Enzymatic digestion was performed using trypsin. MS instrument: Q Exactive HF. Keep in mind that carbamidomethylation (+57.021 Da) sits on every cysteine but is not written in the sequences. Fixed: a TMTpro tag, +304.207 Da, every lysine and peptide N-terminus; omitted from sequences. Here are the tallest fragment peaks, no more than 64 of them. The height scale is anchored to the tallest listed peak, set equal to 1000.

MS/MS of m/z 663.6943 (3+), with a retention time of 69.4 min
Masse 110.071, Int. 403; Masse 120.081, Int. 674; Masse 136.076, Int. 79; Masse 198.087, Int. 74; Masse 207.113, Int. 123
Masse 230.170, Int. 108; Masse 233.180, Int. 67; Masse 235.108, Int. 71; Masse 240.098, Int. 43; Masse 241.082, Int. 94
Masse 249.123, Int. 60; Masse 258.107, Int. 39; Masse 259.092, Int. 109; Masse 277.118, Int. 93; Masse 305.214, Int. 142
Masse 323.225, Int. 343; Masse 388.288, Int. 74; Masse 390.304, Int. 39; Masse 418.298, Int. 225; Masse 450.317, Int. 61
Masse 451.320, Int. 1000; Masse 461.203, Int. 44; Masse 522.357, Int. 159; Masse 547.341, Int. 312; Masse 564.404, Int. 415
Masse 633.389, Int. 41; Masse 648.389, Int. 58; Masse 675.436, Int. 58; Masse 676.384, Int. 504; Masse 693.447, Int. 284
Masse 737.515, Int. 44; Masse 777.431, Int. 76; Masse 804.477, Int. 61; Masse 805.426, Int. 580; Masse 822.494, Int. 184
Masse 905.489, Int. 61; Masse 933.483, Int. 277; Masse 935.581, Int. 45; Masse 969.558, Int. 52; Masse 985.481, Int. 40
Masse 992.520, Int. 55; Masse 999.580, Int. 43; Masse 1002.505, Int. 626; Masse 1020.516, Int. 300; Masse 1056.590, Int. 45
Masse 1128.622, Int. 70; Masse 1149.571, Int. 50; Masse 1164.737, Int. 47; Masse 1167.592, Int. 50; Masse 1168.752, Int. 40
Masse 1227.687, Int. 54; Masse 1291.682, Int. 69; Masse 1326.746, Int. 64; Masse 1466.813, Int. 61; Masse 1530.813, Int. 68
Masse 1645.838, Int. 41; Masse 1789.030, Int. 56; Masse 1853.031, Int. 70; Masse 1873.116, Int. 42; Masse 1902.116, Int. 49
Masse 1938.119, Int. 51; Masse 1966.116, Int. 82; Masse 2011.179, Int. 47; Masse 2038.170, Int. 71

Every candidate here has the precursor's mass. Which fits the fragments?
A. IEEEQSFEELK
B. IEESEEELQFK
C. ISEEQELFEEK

A, IEEEQSFEELK. b and y ions matched in the spectrum: 13 for A, 4 for B and 4 for C.

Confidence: 99%
Interpreted peaks: 120.081 (imm. F); 207.113 (SF-CO internal); 235.108 (SF internal); 240.098 (EQ-H2O internal); 241.082 (EE-H2O internal); 249.123 (FE-CO internal); 258.107 (EQ internal); 259.092 (EE internal); 277.118 (FE internal); 305.214 (intact tag); 390.304 (a1); 418.298 (b1); 451.320 (y1); 547.341 (b2); 564.404 (y2); 648.389 (a3); 675.436 (y3-H2O); 676.384 (b3); 693.447 (y3); 777.431 (a4); 804.477 (y4-H2O); 805.426 (b4); 822.494 (y4); 905.489 (a5); 933.483 (b5); 969.558 (y5); 992.520 (a6); 1002.505 (b6-H2O); 1020.516 (b6); 1056.590 (y6); 1149.571 (b7-H2O); 1167.592 (b7)